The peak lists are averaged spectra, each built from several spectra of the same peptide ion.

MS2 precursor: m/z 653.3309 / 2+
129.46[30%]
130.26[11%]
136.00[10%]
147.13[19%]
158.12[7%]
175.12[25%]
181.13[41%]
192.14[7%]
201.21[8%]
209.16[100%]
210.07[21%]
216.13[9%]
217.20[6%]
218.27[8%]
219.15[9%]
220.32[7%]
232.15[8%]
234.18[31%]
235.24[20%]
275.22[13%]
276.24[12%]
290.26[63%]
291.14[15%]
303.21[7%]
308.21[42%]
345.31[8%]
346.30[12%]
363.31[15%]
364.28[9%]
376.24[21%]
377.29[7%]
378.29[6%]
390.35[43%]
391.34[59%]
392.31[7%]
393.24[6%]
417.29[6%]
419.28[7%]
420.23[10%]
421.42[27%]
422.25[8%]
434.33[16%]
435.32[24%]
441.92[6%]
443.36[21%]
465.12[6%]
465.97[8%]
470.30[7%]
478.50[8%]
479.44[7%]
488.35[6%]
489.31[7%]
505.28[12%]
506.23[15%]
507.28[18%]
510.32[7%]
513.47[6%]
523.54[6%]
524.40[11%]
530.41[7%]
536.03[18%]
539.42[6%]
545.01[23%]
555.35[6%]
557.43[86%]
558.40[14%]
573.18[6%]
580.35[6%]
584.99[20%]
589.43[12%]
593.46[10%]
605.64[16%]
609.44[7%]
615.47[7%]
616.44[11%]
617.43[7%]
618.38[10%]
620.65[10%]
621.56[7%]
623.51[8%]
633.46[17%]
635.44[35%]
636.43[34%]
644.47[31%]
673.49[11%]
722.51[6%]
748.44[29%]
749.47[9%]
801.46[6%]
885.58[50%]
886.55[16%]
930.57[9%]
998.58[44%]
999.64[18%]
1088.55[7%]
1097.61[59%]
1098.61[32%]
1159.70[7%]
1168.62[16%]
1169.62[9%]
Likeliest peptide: HAVLHDQETGAK - almost certain, 99%
Monoisotopic mass: 1304.6473 Da
Intensity explained: 50%
Residues whose order the peaks leave open: none
Fragment ions: 147.13 (y1), 218.27 (y2), 275.22 (y3), 376.24 (y4), 505.28 (y5), 633.46 (y6), 748.44 (y7), 885.58 (y8), 443.36 (y8 2+), 998.58 (y9), 1097.61 (y10), 1168.62 (y11), 584.99 (y11 2+), 209.16 (b2), 308.21 (b3), 421.42 (b4), 558.40 (b5), 673.49 (b6), 801.46 (b7), 930.57 (b8), 465.97 (b8 2+), 1088.55 (b10), 545.01 (b10 2+), 1159.70 (b11), 201.21 (y2-NH3), 488.35 (y5-NH3), 615.47 (y6-H2O), 192.14 (b2-NH3), 290.26 (b3-H2O), 181.13 (a2), 530.41 (a5), 644.47 (parent-H2O 2+), 377.29 (y4 iso1), 422.25 (b4 iso1), 749.47 (y7 iso1), 886.55 (y8 iso1), 999.64 (y9 iso1), 1098.61 (y10 iso1), 1169.62 (y11 iso1)

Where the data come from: Sample: Zea mays. Fragmented by HCD. MS2 resolution: low (0.5 m/z tolerance).